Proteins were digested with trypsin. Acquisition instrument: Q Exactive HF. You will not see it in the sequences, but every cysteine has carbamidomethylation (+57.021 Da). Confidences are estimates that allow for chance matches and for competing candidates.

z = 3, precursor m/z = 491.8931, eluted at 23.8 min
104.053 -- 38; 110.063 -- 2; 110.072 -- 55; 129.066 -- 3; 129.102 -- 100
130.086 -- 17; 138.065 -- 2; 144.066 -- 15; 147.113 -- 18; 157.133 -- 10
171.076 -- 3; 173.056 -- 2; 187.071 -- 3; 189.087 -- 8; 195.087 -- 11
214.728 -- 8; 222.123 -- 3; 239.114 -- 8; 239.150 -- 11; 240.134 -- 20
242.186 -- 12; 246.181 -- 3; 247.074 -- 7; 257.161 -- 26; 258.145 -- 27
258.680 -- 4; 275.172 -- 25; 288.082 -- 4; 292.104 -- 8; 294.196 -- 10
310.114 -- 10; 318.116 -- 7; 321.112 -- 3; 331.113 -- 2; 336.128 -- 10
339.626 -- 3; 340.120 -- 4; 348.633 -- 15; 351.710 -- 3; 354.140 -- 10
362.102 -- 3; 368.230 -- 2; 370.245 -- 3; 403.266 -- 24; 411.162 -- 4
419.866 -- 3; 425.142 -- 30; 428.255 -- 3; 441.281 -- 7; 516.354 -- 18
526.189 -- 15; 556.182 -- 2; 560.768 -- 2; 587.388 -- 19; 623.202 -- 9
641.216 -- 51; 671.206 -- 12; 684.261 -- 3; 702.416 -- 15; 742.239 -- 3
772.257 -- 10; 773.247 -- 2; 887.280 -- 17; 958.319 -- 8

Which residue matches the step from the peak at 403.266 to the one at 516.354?
The observed gap, 113.088, agrees with the residue mass of leucine or isoleucine (L/I), 113.084.

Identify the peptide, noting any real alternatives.
DTHGDDMDALKQK
Match confidence: 99%
Runners-up: none close

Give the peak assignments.
147.113: y1+, 275.172: y2+, 403.266: y3+, 516.354: y4+, 258.680: y4++, 587.388: y5+, 294.196: y5++, 702.416: y6+, 351.710: y6++, 560.768: y10++, 419.866: y11+++, 354.140: b3+, 411.162: b4+, 526.189: b5+, 641.216: b6+, 321.112: b6++, 772.257: b7+, 887.280: b8+, 958.319: b9+, 129.102: y1-H2O+, 130.086: y1-NH3+, 257.161: y2-H2O+, 258.145: y2-NH3+, 336.128: b3-H2O+, 623.202: b6-H2O+, 189.087: a2+, 173.056: GD internal, 187.071: DA internal, 195.087: HG internal, 239.114: TH internal, 242.186: LK internal, 247.074: DM internal, 288.082: GDD internal, 310.114: HGD internal, 362.102: DDM internal, 370.245: LKQ internal, 425.142: HGDD internal, 441.281: ALKQ internal, 104.053: imm M, 110.072: imm H